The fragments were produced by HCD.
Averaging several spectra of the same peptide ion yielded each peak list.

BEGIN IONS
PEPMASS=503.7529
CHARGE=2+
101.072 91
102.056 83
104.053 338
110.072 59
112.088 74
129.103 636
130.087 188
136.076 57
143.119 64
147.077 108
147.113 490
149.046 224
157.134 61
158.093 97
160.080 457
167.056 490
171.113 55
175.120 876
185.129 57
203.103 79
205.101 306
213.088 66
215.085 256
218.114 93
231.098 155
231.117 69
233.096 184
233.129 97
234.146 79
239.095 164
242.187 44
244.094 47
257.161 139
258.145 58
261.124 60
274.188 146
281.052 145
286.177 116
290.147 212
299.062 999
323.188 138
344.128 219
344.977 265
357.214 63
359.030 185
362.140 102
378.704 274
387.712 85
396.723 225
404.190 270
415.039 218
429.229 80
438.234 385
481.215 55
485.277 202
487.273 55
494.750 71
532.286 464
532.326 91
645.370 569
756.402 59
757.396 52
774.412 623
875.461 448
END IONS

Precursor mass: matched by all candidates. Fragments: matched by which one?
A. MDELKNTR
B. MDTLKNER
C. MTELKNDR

Choice C (MTELKNDR). Series b and y, matched ions: 3 for A, 3 for B and 12 for C.

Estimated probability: 0.99
Labelled peaks: 175.120 [y1], 774.412 [y6], 645.370 [y5], 532.286 [y4], 875.461 [y7], 438.234 [y7++], 104.053 [imm M], 205.101 [a2], 378.704 [y6-H2O++], 404.190 [y3], 215.085 [b2-H2O], 344.128 [b3-H2O], 290.147 [y2], 485.277 [int. ELKN], 233.096 [b2], 231.098 [int. TE], 323.188 [y5++], 362.140 [b3], 158.093 [y1-NH3], 387.712 [y6++], 102.056 [imm E], 429.229 [y7-H2O++], 203.103 [int. TE-CO], 112.088 [imm R-NH3], 494.750 [precursor-H2O++], 213.088 [int. TE-H2O], 756.402 [y6-H2O], 757.396 [y6-H2O isotope], 242.187 [int. LK]